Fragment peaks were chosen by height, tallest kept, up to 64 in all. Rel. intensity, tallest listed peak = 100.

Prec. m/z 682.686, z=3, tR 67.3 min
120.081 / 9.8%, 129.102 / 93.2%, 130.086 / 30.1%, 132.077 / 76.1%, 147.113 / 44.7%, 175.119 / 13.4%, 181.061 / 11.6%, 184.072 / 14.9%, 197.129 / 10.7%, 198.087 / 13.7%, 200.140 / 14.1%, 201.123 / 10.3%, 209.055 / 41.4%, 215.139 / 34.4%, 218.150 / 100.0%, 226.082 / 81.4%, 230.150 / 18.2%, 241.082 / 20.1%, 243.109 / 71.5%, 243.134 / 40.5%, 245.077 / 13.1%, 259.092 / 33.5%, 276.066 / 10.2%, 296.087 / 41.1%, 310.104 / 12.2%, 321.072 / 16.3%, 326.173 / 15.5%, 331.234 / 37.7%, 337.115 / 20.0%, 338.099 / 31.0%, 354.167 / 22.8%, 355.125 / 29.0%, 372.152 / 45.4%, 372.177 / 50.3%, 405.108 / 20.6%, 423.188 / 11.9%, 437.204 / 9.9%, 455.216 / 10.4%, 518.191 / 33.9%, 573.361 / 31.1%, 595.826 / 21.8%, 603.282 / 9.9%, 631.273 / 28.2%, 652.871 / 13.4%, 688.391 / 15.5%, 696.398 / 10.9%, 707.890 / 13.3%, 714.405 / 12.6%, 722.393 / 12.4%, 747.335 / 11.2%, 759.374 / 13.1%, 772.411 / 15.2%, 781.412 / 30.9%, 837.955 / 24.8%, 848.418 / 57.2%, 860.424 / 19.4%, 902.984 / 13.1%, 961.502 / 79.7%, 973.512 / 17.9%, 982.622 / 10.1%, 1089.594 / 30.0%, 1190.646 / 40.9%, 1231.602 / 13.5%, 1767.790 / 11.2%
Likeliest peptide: NQEIEELTKIC(cam)DELIAK
Est. probability: 99%
PTMs: carbamidomethylation on C11 | Molecular formula: C87H148N22O32S | Protein match: Transforming acidic coiled-coil-containing protein 1 (TACC1, O75410) | Protein's organism: Homo sapiens | Measured neutral mass: 2045.036 Da
Ions assigned: y2+ at 218.150, y1-H2O+ at 129.102, b2-NH3+ at 226.082, y8+ at 961.502, b2+ at 243.109, y7+ at 848.418, int EIE at 372.177, b3+ at 372.152, y1+ at 147.113, y10+ at 1190.646, int EI at 243.134, y3+ at 331.234, int LT at 215.139, int IC(cam)DE at 518.191, int EE at 259.092, y5+ at 573.361, y13++ at 781.412, y1-NH3+ at 130.086, y9+ at 1089.594, b3-NH3+ at 355.125, y14++ at 837.955, int EIE-H2O at 354.167, y10++ at 595.826, int C(cam)DE at 405.108, int EE-H2O at 241.082, int TK at 230.150, y6+ at 688.391, y13-H2O++ at 772.411, y2-H2O+ at 200.140, y12-H2O++ at 707.890, int DE at 245.077, int LT-H2O at 197.129, y2-NH3+ at 201.123, int C(cam)D at 276.066

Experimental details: Species sampled: Homo sapiens. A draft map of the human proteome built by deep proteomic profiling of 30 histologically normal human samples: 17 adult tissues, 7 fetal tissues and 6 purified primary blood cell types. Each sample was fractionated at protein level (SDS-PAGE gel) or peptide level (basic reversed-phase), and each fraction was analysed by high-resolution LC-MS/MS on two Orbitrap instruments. Digestion of the proteins employed trypsin. Fragmentation mode: HCD.